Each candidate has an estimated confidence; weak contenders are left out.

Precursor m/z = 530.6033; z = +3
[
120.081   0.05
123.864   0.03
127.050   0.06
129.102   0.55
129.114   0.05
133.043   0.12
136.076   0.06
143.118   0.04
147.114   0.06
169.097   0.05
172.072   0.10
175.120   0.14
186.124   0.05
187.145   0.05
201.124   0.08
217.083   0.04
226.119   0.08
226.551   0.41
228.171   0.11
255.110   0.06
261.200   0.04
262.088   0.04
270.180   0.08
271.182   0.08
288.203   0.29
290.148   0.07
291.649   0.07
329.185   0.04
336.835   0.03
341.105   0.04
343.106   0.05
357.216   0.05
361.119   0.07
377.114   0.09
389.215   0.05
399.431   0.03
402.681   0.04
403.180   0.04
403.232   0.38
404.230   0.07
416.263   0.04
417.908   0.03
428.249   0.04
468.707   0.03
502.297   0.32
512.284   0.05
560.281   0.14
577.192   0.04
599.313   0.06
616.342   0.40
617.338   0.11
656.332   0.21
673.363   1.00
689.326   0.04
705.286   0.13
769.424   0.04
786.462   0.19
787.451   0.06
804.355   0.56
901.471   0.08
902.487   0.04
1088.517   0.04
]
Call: VKEAC(cam)TDLGNVDRL (near certain)
Mods: carbamidomethylation on C5
Molecular formula: C65H112N20O24S
Precursor mass error: +0.1 ppm
Explained intensity: 59%
Bond coverage: 10 of 13
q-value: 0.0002
Protein match: Fructose-bisphosphate aldolase (FOMPIDRAFT_1050906, S8FLI7)
Observed mass: 1588.788 Da
Order taken from the database: V1-K2, C5-T6, R13-L14
Fragment annotation:
[
120.081   0.05 = unassigned
123.864   0.03 = unassigned
127.050   0.06 = unassigned
129.102   0.55 = unassigned
129.114   0.05 = Imm-R
133.043   0.12 = Imm-C(cam)
136.076   0.06 = unassigned
143.118   0.04 = unassigned
147.114   0.06 = unassigned
169.097   0.05 = unassigned
172.072   0.10 = internal GN
175.120   0.14 = unassigned
186.124   0.05 = unassigned
187.145   0.05 = unassigned
201.124   0.08 = unassigned
217.083   0.04 = internal TD
226.119   0.08 = unassigned
226.551   0.41 = unassigned
228.171   0.11 = b2+
255.110   0.06 = unassigned
261.200   0.04 = unassigned
262.088   0.04 = internal C(cam)T
270.180   0.08 = unassigned
271.182   0.08 = y2-NH3+
288.203   0.29 = y2+
290.148   0.07 = unassigned
291.649   0.07 = unassigned
329.185   0.04 = internal KEA
336.835   0.03 = unassigned
341.105   0.04 = unassigned
343.106   0.05 = internal EAC(cam)-H2O
357.216   0.05 = b3+
361.119   0.07 = internal EAC(cam)
377.114   0.09 = internal C(cam)TD
389.215   0.05 = unassigned
399.431   0.03 = unassigned
402.681   0.04 = b7++
403.180   0.04 = b7++ M+1
403.232   0.38 = y3+
404.230   0.07 = unassigned
416.263   0.04 = unassigned
417.908   0.03 = unassigned
428.249   0.04 = b4+
468.707   0.03 = unassigned
502.297   0.32 = y4+
512.284   0.05 = unassigned
560.281   0.14 = unassigned
577.192   0.04 = unassigned
599.313   0.06 = y5-NH3+
616.342   0.40 = y5+
617.338   0.11 = unassigned
656.332   0.21 = y6-NH3+
673.363   1.00 = y6+
689.326   0.04 = b6+
705.286   0.13 = unassigned
769.424   0.04 = y7-NH3+
786.462   0.19 = unassigned
787.451   0.06 = unassigned
804.355   0.56 = b7+
901.471   0.08 = y8+
902.487   0.04 = unassigned
1088.517   0.04 = b10+
]

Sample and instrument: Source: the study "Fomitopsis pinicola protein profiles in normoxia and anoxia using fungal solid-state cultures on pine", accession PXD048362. Origin (species): Fomitopsis pinicola. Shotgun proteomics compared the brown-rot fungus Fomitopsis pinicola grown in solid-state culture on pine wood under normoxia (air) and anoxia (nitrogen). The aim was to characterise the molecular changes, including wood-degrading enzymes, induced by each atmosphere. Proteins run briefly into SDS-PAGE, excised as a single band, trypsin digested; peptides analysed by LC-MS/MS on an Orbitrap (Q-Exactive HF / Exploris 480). The proteins underwent trypsin digestion. Instrument = Orbitrap Exploris 480.